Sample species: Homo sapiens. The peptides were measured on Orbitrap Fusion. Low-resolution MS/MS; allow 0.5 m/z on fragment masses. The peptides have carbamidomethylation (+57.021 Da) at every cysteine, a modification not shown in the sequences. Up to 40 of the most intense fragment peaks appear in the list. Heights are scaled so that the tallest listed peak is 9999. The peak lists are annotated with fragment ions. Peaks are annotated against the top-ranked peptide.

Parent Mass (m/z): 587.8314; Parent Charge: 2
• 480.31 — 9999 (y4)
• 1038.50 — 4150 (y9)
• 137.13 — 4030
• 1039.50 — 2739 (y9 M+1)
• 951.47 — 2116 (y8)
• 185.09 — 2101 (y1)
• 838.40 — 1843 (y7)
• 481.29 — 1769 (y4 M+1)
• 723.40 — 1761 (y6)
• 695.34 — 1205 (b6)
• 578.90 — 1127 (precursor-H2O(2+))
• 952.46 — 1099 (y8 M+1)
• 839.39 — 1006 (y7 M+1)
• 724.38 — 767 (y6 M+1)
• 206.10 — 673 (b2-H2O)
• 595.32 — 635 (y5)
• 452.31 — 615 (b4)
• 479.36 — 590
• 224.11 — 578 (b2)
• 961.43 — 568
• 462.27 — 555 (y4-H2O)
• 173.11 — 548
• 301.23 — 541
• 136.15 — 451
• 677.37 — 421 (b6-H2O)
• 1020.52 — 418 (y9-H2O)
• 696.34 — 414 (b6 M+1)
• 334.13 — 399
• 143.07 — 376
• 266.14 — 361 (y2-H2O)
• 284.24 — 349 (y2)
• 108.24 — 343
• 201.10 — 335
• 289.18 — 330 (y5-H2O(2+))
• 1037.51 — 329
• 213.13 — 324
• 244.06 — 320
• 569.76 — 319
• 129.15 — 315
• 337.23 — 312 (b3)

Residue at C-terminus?
It is arginine (R).

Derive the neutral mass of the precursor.
Taking the proton mass 1.00728 off the m/z and then multiplying by 2 gives 1173.648 Da.

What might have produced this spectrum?
K[Label:13C(6)15N(2)]SLDQDPVVR[Label:13C(6)15N(4)]
Match probability: 0.99

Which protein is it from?
Heat shock protein 105 kDa (HSPH1, Q92598), residues 772 to 781.